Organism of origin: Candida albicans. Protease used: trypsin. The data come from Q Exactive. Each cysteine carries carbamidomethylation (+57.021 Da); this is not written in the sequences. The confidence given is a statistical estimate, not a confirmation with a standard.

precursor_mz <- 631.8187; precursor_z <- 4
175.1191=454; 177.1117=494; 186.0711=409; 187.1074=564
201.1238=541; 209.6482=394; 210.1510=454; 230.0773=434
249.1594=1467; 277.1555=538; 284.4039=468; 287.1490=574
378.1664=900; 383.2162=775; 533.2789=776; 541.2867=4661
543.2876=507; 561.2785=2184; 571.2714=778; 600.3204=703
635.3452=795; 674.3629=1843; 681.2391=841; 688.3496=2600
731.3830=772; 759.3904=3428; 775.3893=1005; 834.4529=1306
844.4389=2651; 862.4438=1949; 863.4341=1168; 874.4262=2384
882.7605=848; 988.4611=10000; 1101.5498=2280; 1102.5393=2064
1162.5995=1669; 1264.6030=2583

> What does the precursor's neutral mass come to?
2523.246 Da; that is (m/z − 1.00728) times 4.

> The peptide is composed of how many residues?
The peptide is 22 residues long.

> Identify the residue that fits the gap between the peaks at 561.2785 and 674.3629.
The gap amounts to 113.0844; the matching residue is leucine or isoleucine (L/I) at residue mass 113.0841.

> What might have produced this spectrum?
  FRQELTSLADVYINDAFGTAHR (99%)

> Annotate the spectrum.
[(175.1191, "y1"), (201.1238, "int. SL"), (230.0773, "int. ND"), (249.1594, "int. YI-CO"), (277.1555, "int. YI"), (287.1490, "b2-NH3"), (378.1664, "int. DVY"), (383.2162, "y3"), (541.2867, "y5"), (561.2785, "b4"), (674.3629, "b5"), (688.3496, "y6"), (759.3904, "y7"), (834.4529, "a7"), (844.4389, "b7-H2O"), (862.4438, "b7"), (874.4262, "y8"), (988.4611, "y9"), (1101.5498, "y10"), (1102.5393, "y20-NH3++"), (1264.6030, "y11")]

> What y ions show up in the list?
y1, y3, y5, y6, y7, y8, y9, y10 and y11.

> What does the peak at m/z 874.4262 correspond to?
For m/z 874.4262, the assignment is y8: the last 8 residues (DAFGTAHR), charge 1+.